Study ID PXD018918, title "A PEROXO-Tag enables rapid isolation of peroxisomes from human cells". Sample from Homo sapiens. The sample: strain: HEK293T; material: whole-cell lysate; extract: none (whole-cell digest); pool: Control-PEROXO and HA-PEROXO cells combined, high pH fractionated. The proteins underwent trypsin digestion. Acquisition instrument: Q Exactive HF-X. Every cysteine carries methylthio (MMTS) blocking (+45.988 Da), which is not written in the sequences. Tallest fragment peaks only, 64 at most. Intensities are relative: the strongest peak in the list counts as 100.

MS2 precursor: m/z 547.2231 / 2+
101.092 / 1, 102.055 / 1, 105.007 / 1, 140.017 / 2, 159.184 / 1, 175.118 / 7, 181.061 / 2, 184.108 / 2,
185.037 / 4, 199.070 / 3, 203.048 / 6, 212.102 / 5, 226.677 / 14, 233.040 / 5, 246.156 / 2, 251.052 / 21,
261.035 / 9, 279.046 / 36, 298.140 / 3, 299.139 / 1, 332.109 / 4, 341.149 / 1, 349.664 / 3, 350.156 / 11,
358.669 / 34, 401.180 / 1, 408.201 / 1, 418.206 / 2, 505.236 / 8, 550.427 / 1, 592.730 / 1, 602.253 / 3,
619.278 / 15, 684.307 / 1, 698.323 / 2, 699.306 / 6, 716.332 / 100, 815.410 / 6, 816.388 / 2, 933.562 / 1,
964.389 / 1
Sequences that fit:
1) ECVPNSNER	confident
Modifications: only the fixed ones
Elemental formula: C41H68N14O17S2
Intensity explained: 83%
Cleavages seen: 7 of 8
Protein: Serotransferrin (TF, Q29443)
Taxon: Bos taurus
Neutral mass: 1092.432 Da
Stretches of unproven order: N7-E8
What each peak is: {"716.332": "y6", "279.046": "b2", "358.669": "y6(2+)", "251.052": "a2", "619.278": "y5", "350.156": "y6-NH3(2+)", "261.035": "b2-H2O", "505.236": "y4", "175.118": "y1", "699.306": "y6-NH3", "815.410": "y7", "212.102": "int(PN)", "602.253": "y5-NH3", "349.664": "y6-H2O(2+)", "418.206": "y3", "698.323": "y6-H2O", "184.108": "int(PN-CO)", "964.389": "y8", "102.055": "a1", "408.201": "y7(2+)", "401.180": "y3-NH3"}